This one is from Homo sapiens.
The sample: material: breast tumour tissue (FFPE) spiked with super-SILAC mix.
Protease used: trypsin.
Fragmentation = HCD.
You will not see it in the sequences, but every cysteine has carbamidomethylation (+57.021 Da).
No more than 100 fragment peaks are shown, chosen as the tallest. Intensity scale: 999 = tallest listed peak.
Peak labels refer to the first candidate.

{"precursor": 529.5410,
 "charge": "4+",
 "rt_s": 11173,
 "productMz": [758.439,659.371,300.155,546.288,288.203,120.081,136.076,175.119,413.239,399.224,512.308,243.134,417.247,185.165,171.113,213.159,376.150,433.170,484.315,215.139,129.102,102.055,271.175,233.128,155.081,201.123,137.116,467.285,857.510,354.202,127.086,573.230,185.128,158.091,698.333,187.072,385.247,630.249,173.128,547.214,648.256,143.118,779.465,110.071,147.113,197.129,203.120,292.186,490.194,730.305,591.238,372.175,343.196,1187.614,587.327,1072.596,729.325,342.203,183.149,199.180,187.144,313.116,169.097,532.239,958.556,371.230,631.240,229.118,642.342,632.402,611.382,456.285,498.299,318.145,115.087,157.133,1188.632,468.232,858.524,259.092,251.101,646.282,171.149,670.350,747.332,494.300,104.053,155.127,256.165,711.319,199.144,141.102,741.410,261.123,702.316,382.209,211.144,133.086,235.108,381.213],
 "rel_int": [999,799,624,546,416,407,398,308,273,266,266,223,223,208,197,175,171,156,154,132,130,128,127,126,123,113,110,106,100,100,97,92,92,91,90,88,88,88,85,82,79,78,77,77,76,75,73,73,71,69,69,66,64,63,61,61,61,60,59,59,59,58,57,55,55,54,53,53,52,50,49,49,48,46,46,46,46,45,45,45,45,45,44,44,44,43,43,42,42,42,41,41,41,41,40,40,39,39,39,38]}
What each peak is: y6 = 758.439; y5 = 659.371; b3 = 300.155; y4 = 546.288; y2 = 288.203; immonium Y = 136.076; y1 = 175.119; b4 = 413.239; int GELV = 399.224; b5 = 512.308; int EL = 243.134; y3 = 417.247; int LV-CO = 185.165; b2 = 171.113; int LV = 213.159; int PYD = 376.150; int GPYD = 433.170; a5 = 484.315; int EL-CO = 215.139; immonium E = 102.055; y2-NH3 = 271.175; int PY-CO = 233.128; int GP = 155.081; int TV = 201.123; y7 = 857.510; int GP-CO = 127.086; y1-NH3 = 158.091; int GE = 187.072; a4 = 385.247; int TV-CO = 173.128; a2 = 143.118; int PYDN = 490.194; int PYDNT = 591.238; int LEE = 372.175; y9 = 1072.596; int ELV = 342.203; y8 = 958.556; y5-NH3 = 642.342; int GPY = 318.145; int EE = 259.092; int VV-CO = 171.149; b5-H2O = 494.300; int VVG = 256.165; int VV = 199.144; y6-NH3 = 741.410; int PY = 261.123
Assignment: LGELVVGPYDNTVVLEELR
ID confidence: very high
Lower-ranked matches: none in contention
Elemental formula: C95H155N23O31 | Calculated mass: 2114.1259 Da | Backbone bonds with an ion: 13 of 18 | Measured neutral mass: 2114.135 Da | Order taken from the database: L1-G2, V6-D10